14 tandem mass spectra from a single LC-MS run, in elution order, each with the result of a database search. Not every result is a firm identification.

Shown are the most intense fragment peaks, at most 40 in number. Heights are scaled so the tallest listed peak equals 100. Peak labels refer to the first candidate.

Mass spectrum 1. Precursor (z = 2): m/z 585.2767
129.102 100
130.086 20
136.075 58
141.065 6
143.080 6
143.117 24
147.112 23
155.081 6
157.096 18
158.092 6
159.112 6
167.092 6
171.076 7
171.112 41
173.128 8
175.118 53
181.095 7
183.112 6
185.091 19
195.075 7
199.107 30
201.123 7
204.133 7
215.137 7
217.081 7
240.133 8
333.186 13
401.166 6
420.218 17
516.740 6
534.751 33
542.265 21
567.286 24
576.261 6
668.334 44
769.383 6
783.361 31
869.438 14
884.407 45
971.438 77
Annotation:
m/z 157.096: internal PS-CO
m/z 158.092: y1-NH3
m/z 171.112: a2
m/z 175.118: y1
m/z 181.095: b2-H2O
m/z 185.091: internal PS
m/z 199.107: b2
m/z 217.081: internal TD
m/z 333.186: y3
m/z 401.166: internal PSTD
m/z 420.218: y4
m/z 534.751: y10++
m/z 567.286: y5
m/z 668.334: y6
m/z 783.361: y7
m/z 884.407: y8
m/z 971.438: y9
First choice: TPSTDTFSSAR (99%)
Calculated mass: 1168.5360 Da
Precursor mass error: +2.4 ppm
Cleavages seen: 9 of 10
Termini: one end was not made by the enzyme

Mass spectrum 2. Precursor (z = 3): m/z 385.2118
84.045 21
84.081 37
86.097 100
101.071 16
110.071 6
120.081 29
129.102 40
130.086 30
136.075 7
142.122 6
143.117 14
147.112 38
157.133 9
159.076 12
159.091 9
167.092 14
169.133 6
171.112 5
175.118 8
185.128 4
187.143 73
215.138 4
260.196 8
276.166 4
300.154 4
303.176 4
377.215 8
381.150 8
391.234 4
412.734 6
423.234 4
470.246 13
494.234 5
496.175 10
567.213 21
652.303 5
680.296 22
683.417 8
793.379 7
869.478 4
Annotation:
m/z 84.081: Imm-K-NH3
m/z 86.097: Imm-L/I
m/z 110.071: Imm-H
m/z 129.102: y1-H2O
m/z 130.086: y1-NH3
m/z 147.112: y1
m/z 157.133: internal AL-CO
m/z 185.128: internal AL
m/z 187.143: y3++
m/z 215.138: b2
m/z 260.196: y2
m/z 300.154: internal IDA
m/z 377.215: y6++
m/z 381.150: internal DAH(+57.02)
m/z 412.734: y7++
m/z 470.246: y8++
m/z 494.234: internal IDAH(+57.02)
m/z 496.175: internal DAH(+57.02)D
First choice: TIDAH(+57.02)DALLK (50%) / TIDAHD(+57.02)ALLK (25%)

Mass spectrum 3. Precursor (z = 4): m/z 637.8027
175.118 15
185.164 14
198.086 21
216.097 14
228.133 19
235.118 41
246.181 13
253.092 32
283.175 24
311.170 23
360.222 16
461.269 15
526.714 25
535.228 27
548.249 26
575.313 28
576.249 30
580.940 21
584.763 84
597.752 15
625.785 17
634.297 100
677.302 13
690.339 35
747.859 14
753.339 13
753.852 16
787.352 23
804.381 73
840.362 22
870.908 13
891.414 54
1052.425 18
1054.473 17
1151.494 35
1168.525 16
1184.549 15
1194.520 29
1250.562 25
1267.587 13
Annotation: no assignments
First choice: not identified

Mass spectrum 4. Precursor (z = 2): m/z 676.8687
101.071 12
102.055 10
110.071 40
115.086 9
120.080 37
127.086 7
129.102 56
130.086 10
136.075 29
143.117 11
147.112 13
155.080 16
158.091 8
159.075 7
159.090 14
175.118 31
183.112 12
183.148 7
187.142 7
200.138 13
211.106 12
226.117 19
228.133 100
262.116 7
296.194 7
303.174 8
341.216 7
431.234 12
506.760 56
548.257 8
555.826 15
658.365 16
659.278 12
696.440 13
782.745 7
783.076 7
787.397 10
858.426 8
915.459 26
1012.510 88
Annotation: no assignments
First choice: unknown

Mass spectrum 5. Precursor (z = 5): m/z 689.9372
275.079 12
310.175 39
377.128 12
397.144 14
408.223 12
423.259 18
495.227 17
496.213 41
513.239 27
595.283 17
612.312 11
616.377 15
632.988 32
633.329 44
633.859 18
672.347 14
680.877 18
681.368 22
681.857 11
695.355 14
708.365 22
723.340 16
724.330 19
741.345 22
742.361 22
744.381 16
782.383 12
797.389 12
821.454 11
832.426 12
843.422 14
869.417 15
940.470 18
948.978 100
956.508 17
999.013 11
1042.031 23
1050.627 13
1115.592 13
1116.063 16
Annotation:
m/z 275.079: internal NC(+57.02)
m/z 397.144: b4-NH3
m/z 408.223: y3
m/z 495.227: b5-H2O
m/z 496.213: b5-NH3
m/z 513.239: b5
m/z 595.283: b6-NH3
m/z 612.312: b6
m/z 632.988: y17+++
m/z 633.329: y5-H2O
m/z 708.365: y6
m/z 723.340: b7-H2O
m/z 724.330: b7-NH3
m/z 741.345: b7
m/z 797.389: y21+++
m/z 821.454: y7
m/z 940.470: y17-NH3++
m/z 948.978: y17++
m/z 1042.031: y19++
First choice: QNGNVVEVTNC(+57.02)FSVPHAERGEEVAIGKDFNK as its M+1 isotope (70%) / QNGNVVEVTN(+0.98)C(+57.02)FSVPHAERGEEVAIGKDFNK (15%)

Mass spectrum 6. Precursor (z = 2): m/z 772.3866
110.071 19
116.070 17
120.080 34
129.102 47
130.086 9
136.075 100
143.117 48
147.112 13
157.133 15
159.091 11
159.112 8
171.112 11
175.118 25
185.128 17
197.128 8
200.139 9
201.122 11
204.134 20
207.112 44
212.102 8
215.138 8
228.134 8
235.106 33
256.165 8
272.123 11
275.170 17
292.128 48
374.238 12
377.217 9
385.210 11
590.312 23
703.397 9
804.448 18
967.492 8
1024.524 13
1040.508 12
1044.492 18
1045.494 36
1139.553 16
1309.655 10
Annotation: no assignments
First choice: unassigned

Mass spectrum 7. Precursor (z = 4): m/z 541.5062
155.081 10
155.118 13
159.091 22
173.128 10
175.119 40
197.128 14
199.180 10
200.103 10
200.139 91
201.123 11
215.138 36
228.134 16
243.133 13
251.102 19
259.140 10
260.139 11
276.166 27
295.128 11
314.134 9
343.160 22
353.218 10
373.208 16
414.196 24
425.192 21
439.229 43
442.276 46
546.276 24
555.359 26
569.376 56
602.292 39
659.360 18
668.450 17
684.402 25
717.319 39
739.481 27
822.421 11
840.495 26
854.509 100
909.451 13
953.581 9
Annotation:
m/z 159.091: Imm-W
m/z 175.119: y1
m/z 259.140: y2-NH3
m/z 260.139: a2
m/z 276.166: y2
m/z 314.134: internal PTD
m/z 425.192: b3
m/z 439.229: y3
m/z 602.292: y4
m/z 717.319: y5
First choice: TWHFGKPTDEFVDYYTR as its M+1 isotope (90%)
Calculated mass: 2160.9905 Da
Cleavages seen: 6 of 16

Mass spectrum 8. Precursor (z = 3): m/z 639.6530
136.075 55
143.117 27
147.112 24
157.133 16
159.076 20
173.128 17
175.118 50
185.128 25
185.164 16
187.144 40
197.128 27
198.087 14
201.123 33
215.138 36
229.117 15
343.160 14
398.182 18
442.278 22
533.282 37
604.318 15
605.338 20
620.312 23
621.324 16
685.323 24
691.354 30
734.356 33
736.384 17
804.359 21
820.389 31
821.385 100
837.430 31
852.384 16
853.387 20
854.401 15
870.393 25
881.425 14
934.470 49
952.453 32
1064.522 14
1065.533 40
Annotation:
m/z 175.118: y1
m/z 533.282: y4
m/z 620.312: y5
m/z 734.356: y6
m/z 804.359: y7-NH3
m/z 821.385: y7
m/z 852.384: b9-H2O
m/z 870.393: b9
m/z 934.470: y8
First choice: QNPN(+0.98)GSITGIISNSPNFR (35%) / QN(+0.98)PNGSITGIISNSPNFR (30%) / Q(+0.98)NPNGSITGIISNSPNFR (20%)

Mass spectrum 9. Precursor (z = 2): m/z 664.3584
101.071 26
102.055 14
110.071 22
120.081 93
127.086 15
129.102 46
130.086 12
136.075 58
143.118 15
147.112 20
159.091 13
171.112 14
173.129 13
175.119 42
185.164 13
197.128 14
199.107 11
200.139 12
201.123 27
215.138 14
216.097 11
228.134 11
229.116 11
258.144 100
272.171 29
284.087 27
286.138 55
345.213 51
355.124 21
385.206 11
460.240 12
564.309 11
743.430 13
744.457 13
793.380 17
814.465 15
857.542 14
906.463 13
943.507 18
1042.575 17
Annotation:
m/z 102.055: Imm-E
m/z 129.102: y1-H2O
m/z 130.086: y1-NH3
m/z 147.112: y1
m/z 258.144: a2
m/z 286.138: b2
m/z 345.213: y3
m/z 385.206: b3
m/z 460.240: y4
m/z 743.430: y7
m/z 814.465: y8
m/z 943.507: y9
m/z 1042.575: y10
First choice: D(+57.02)LVEAGIIDPTK (40%) / (+57.02)-DLVEAGIIDPTK (30%)

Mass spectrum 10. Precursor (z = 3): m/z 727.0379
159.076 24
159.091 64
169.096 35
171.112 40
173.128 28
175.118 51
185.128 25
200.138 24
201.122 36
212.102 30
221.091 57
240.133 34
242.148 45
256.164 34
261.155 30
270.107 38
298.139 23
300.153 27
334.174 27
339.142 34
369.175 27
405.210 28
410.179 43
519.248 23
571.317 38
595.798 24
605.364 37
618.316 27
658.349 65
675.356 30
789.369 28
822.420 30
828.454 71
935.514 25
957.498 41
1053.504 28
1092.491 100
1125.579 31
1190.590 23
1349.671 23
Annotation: no assignments
First choice: unknown

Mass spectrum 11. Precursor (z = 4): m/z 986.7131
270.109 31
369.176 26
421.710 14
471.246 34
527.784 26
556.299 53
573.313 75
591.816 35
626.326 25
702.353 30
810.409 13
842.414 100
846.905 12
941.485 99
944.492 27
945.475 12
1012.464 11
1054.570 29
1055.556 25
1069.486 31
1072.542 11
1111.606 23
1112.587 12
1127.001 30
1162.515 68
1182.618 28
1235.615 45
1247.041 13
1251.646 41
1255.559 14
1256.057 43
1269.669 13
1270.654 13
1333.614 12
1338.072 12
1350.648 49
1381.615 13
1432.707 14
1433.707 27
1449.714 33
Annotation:
m/z 270.109: internal PGD
m/z 369.176: internal VPGD
m/z 421.710: b8++
m/z 471.246: b9++
m/z 527.784: b10++
m/z 556.299: b11++
m/z 573.313: b5
m/z 591.816: b12++
m/z 626.326: b13-H2O++
m/z 702.353: y6
m/z 842.414: b8
m/z 846.905: y14++
m/z 941.485: b9
m/z 944.492: y8
m/z 1012.464: y17++
m/z 1054.570: b10
m/z 1069.486: y18++
m/z 1072.542: y9
m/z 1111.606: b11
m/z 1127.001: y19++
m/z 1162.515: y20++
m/z 1182.618: b12
m/z 1235.615: y10
m/z 1247.041: b23++
m/z 1251.646: b13-H2O
m/z 1255.559: y21++
m/z 1256.057: y21++ isotope
m/z 1269.669: b13
m/z 1333.614: y11-NH3
m/z 1350.648: y11
m/z 1432.707: b14
m/z 1433.707: b14 isotope
m/z 1449.714: y12
First choice: RPGYVPGDVLGASYWADNSDEGWVDYQNKELNNGR as its M+2 isotope (99%)
Calculated mass: 3940.8041 Da
Cleavages seen: 19 of 34

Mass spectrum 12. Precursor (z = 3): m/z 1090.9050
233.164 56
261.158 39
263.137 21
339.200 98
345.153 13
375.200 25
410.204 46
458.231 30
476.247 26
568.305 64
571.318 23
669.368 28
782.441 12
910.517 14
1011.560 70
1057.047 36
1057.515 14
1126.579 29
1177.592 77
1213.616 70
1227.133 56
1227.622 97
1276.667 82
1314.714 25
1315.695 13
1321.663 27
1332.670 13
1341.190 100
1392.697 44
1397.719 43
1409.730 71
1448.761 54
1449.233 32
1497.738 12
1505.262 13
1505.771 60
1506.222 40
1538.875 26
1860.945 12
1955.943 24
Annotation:
m/z 233.164: a2
m/z 261.158: b2
m/z 375.200: b3
m/z 458.231: b4-H2O
m/z 476.247: b4
m/z 571.318: b5-H2O
m/z 669.368: y5
m/z 782.441: y6
m/z 910.517: y7
m/z 1011.560: y8
m/z 1126.579: y9
m/z 1177.592: y20++
m/z 1213.616: y10
m/z 1227.133: y21++
m/z 1276.667: y22++
m/z 1314.714: b11
m/z 1332.670: y23-NH3++
m/z 1341.190: y23++
m/z 1392.697: y12-NH3
m/z 1397.719: y24++
m/z 1409.730: y12
m/z 1505.262: y26++
m/z 1505.771: y13-H2O
m/z 1860.945: b16
m/z 1955.943: y17
First choice: LFNTLEVVNQRPAYTNPVSDTQIFYALR as its M+1 isotope (99%)
Calculated mass: 3268.6881 Da
Cleavages seen: 15 of 27

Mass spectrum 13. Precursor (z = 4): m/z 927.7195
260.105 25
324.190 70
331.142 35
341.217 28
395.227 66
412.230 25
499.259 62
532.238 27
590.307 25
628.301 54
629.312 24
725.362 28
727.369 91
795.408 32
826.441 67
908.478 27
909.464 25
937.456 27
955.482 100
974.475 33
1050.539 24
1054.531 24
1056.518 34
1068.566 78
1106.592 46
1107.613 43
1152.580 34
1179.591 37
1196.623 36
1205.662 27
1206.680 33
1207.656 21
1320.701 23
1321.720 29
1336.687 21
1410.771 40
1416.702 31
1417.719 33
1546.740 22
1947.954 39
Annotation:
m/z 260.105: internal MQ
m/z 324.190: b3-NH3
m/z 331.142: internal AMQ
m/z 341.217: b3
m/z 395.227: b4-NH3
m/z 412.230: y3
m/z 499.259: y4
m/z 532.238: internal PSAFE
m/z 590.307: y10-NH3++
m/z 628.301: y5
m/z 725.362: b7-NH3
m/z 727.369: y6
m/z 795.408: b8-H2O
m/z 826.441: y7
m/z 937.456: y8-H2O
m/z 955.482: y8
m/z 974.475: y17++
m/z 1050.539: y9-H2O
m/z 1068.566: y9
m/z 1152.580: b11-H2O
m/z 1179.591: y10-NH3
m/z 1196.623: y10
m/z 1336.687: b13-H2O
m/z 1416.702: y12
m/z 1947.954: y17
First choice: QIVAMQAALEDLANKYPSAFEGYQLEVVESHQK as its M+1 isotope (90%)
Calculated mass: 3705.8349 Da
Cleavages seen: 11 of 32

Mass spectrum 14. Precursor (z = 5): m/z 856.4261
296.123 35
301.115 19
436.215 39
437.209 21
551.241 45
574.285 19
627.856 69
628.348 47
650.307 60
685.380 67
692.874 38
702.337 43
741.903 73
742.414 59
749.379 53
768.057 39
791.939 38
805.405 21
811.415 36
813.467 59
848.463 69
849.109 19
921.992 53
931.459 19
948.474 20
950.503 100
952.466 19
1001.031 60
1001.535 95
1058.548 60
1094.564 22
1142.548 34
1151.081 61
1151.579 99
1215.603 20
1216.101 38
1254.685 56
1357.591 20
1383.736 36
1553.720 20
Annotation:
m/z 296.123: b3-H2O
m/z 301.115: internal GGAD
m/z 574.285: b5
m/z 627.856: y10++
m/z 685.380: y5
m/z 702.337: b6
m/z 741.903: y12++
m/z 813.467: y6
m/z 848.463: y14++
m/z 921.992: y15++
m/z 950.503: y16++
m/z 1001.031: y17++
m/z 1001.535: y17++ isotope
m/z 1058.548: y18++
m/z 1151.081: y21++
m/z 1151.579: y21++ isotope
m/z 1215.603: y22++
m/z 1216.101: y22++ isotope
m/z 1254.685: y10
m/z 1357.591: b11
m/z 1383.736: y11
m/z 1553.720: b13-H2O
First choice: ESPLFQSYFEELTYLEGGADTGFNVVEPTKDKPHLYR as its M+1 isotope (90%)
Calculated mass: 4276.0641 Da
Cleavages seen: 15 of 36

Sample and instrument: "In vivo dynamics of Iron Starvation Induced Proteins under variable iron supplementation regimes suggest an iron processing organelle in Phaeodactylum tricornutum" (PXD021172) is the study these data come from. The sample comes from Phaeodactylum tricornutum. The sample: material: cells. Peptides were produced with trypsin as the protease. Instrument = Q Exactive Plus.